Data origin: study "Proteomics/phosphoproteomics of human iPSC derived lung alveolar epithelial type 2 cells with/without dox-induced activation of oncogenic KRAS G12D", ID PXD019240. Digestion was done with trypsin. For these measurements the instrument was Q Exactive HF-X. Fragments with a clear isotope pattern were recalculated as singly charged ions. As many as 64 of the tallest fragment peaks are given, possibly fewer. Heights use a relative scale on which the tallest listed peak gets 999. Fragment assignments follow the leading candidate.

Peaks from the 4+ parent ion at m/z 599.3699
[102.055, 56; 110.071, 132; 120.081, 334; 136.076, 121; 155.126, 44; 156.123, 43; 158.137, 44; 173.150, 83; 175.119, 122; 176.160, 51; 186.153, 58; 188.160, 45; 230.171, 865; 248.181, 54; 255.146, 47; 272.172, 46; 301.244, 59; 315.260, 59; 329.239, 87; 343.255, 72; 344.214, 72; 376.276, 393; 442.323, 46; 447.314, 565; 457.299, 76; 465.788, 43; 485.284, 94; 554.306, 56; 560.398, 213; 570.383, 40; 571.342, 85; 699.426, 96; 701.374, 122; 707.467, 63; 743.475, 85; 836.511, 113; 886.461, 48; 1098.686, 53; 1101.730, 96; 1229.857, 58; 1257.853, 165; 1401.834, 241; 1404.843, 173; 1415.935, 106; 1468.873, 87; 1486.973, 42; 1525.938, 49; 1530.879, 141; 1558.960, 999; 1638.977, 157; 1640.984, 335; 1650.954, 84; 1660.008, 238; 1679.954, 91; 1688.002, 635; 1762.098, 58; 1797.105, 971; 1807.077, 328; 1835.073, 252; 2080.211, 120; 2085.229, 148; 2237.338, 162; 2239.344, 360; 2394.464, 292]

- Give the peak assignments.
  376.276: y1 +K(tmt) | 447.314: y2 +A | 560.398: y3 +L | 707.467: y4 +F | 836.511: y5 +E | 343.255: b1 +(tmt)-L | 1257.853: b5 | 1558.960: b7 +WD | 1688.002: b8 +E | 1835.073: b9 +F | 315.260: a1 | 1229.857: a5 | 1660.008: a8 | 1807.077: a9 | 2394.464: precursor | 102.055: imm E | 120.081: imm F | 230.171: cleaved tag

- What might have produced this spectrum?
  (tmt)-LK(tmt)AK(tmt)EWDEFLAK(tmt)
P(correct): 99%

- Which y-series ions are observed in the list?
  y1, y2, y3, y4 and y5.

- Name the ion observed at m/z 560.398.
  The ion y3 gives the peak at m/z 560.398; it corresponds to the last 3 residues (LAK), charge 1+.

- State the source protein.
  Chromatin assembly factor 1 subunit A (CHAF1A, Q13111), residues 663 to 674.